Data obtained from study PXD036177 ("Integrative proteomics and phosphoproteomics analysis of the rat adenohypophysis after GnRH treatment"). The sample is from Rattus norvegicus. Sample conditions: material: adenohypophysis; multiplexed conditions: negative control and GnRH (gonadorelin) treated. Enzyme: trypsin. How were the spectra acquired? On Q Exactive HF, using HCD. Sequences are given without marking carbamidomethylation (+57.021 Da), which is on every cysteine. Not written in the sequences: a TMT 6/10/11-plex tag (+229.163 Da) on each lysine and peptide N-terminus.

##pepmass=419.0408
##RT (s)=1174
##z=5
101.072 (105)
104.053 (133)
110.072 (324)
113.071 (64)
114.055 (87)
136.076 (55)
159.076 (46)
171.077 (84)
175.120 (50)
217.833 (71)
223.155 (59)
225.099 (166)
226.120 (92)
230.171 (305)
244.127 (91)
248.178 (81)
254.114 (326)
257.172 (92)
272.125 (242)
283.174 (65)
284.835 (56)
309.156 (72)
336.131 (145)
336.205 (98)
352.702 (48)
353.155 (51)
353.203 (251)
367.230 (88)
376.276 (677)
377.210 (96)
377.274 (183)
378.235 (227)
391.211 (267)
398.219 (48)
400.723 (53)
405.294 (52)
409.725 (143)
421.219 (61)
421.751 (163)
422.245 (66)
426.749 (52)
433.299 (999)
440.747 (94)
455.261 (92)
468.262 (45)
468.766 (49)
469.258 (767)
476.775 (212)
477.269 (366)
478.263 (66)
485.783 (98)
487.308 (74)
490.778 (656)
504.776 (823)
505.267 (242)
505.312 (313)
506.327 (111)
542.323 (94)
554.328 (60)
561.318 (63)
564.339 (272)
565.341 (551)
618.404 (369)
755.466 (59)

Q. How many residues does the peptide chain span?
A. Number of residues: 14.

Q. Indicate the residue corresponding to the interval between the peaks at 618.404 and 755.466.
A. The gap is 137.062, which matches histidine (H), residue mass 137.059.

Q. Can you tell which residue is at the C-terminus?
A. Lysine, symbol K.

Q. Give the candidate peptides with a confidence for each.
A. HREEVGALQSHIEK
Reliability: 0.99

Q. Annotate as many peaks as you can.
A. 101.07: imm Q; 110.07: imm H; 225.10: internal-SH; 230.17: whole tag; 367.23: b1; 376.28: y1; 378.24: y4++; 391.21: b4++; 421.75: y5++; 440.75: b5++; 469.26: b6++; 476.78: y6-H2O++; 477.27: y6-NH3++; 485.78: y6++; 487.31: y2-H2O; 504.78: b7++; 542.32: y7++; 561.32: b8++; 618.40: y3; 755.47: y4

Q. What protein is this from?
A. GRIP and coiled-coil domain-containing protein 1 (Gcc1, A6IEA5), residues 698 to 711.

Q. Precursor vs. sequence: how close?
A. m/z (calc) = 419.0400; error = +1.8 ppm.

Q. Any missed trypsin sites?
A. 1; cleavage was missed after R2.